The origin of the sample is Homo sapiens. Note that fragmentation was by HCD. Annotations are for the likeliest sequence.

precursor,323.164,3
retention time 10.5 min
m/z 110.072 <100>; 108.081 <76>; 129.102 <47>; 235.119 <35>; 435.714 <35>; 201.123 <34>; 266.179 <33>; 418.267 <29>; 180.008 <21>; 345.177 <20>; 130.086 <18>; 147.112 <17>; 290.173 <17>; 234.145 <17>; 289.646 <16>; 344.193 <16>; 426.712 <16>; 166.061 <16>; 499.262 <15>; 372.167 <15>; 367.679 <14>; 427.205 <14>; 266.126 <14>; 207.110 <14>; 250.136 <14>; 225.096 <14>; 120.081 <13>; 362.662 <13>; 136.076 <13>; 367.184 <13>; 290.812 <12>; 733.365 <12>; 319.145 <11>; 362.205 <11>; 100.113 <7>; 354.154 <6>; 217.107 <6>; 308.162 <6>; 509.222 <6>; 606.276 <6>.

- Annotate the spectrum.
  110.072 is imm. H; 120.081 is imm. F; 129.102 is y1-H2O; 130.086 is y1-NH3; 147.112 is y1; 217.107 is b2-H2O; 225.096 is int HS; 234.145 is y2; 235.119 is b2; 250.136 is y4++; 266.126 is int HQ; 290.812 is y7+++; 344.193 is y3-H2O; 345.177 is y3-NH3; 354.154 is int HSF-H2O; 362.205 is y3; 367.184 is y6++; 367.679 is b6++; 372.167 is int HSF; 426.712 is y7-H2O++; 427.205 is y7-NH3++; 435.714 is y7++; 499.262 is y4; 509.222 is int HSFH; 606.276 is b5; 733.365 is y6

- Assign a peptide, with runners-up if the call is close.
  PHSFHQSK
Estimated confidence: 99%
Other candidates: none